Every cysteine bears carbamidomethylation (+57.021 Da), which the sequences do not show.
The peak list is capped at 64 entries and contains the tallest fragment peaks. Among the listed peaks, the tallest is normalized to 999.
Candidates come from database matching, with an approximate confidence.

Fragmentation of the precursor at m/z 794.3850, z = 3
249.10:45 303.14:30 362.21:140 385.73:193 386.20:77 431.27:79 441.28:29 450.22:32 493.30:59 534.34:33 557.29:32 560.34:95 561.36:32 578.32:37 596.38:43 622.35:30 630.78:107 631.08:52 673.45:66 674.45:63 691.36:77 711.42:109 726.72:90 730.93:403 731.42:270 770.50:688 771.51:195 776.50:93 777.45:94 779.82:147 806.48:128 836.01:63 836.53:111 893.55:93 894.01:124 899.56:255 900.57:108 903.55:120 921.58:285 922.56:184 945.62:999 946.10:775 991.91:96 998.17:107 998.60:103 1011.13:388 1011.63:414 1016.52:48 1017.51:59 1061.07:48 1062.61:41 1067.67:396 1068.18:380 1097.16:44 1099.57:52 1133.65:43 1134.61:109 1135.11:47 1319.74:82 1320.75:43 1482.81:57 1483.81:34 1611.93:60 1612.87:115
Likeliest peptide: LATYFDPLPDWYEPLEQQR (firm)
Elemental formula: C112H157N25O33 | Calculated monoisotopic mass: 2380.1376 Da | Precursor error: -1.8 ppm | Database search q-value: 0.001 | Neutral mass: 2380.133 Da | Stretches of unproven order: A2-F5, P7-L8, P9-D10, E16-Q17, Q18-R19
Fragment ions:
y(2) 303.14
y(4) 560.34
y(5) 673.45
y(6) 770.50
y(6)²⁺ 385.73
y(7) 899.56
y(7)²⁺ 450.22
y(8) 1062.61
y(11)²⁺ 730.93
y(13)²⁺ 836.01
y(18)²⁺ 1134.61
b(5) 596.38
b(6) 711.42
b(8) 921.58
b(10) 1133.65
b(11) 1319.74
b(12) 1482.81
b(13) 1611.93
b(13)²⁺ 806.48
b(5)-H2O 578.32
b(8)-H2O 903.55
y(14)²⁺ or a(8) 893.55
y(4) isotope 561.36
y(6) isotope 771.51
y(7) isotope 900.57
b(8) isotope 922.56
b(11) isotope 1320.75
b(12) isotope 1483.81

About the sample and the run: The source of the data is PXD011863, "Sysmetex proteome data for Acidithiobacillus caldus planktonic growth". The specimen is from Acidithiobacillus caldus. Experimental condition: material: planktonic cells. Proteins were digested with trypsin. Tandem mass spectra were obtained on LTQ Orbitrap Elite. Fragment m/z values are accurate only to about 0.5.